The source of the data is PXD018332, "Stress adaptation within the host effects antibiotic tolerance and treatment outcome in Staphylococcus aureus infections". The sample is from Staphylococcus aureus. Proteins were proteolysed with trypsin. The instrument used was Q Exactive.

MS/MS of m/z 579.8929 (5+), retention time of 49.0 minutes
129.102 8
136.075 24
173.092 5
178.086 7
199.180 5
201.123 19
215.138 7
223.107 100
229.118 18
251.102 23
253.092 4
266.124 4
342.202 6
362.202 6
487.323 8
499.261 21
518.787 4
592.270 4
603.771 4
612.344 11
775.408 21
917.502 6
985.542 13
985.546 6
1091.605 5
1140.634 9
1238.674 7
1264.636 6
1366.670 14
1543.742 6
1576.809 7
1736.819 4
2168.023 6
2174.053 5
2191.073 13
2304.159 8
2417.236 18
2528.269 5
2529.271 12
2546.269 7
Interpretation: SYVELLNENKEPIHDEPIYIHQSK
Confidence: possible, 45%
Other contenders: SYVELLNENKEPIHDEPLYIHQSK [possible, 45%]
These differ only by I and L, which have the same mass.
Interpreted peaks under the best match:
- 129.10: y1-H2O
- 136.08: immonium Y
- 173.09: y3-NH3++
- 201.12: internal VE-CO
- 223.11: a2
- 229.12: internal VE
- 251.10: b2
- 253.09: internal HD
- 266.12: internal HQ
- 342.20: internal VEL
- 362.20: y3
- 499.26: y4
- 592.27: internal PIHDE
- 612.34: y5
- 775.41: y6
- 985.55: y8
- 1264.64: y21-H2O++
- 1366.67: y11
- 1576.81: y13
- 2174.05: y18-NH3
- 2191.07: y18
- 2304.16: y19
- 2417.24: y20
- 2528.27: y21-H2O
- 2529.27: y21-NH3
- 2546.27: y21